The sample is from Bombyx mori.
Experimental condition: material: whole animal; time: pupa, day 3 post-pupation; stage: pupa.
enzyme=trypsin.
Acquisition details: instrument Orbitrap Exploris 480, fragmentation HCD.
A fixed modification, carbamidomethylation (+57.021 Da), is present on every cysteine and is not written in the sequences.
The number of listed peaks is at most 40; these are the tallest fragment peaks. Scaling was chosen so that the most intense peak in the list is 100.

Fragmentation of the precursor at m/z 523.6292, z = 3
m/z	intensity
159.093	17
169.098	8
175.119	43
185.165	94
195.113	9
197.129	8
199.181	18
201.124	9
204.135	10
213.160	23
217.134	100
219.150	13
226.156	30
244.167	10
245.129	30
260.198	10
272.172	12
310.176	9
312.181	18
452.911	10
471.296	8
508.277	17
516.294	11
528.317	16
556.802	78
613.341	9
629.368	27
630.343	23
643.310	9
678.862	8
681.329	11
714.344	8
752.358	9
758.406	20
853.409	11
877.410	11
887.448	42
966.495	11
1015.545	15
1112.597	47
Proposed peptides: {"VLPFPKEETGPNIK": "99%"}
Elemental formula: C73H117N17O21; Calculated monoisotopic mass: 1567.8610 Da; Precursor mass error: +3.0 ppm; Bonds covered: 10 of 13; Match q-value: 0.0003; Neutral mass: 1567.866 Da
Fragment assignments:
217.134,PF-CO internal
185.165,a2
556.802,y10²⁺
1112.597,y10
887.448,y8
245.129,PF internal
226.156,PK internal
629.368,y6
630.343,y11²⁺
213.160,b2
758.406,y7
508.277,y9²⁺
528.317,y5
1015.545,y9
452.911,y12³⁺
260.198,y2
678.862,y12²⁺
471.296,y4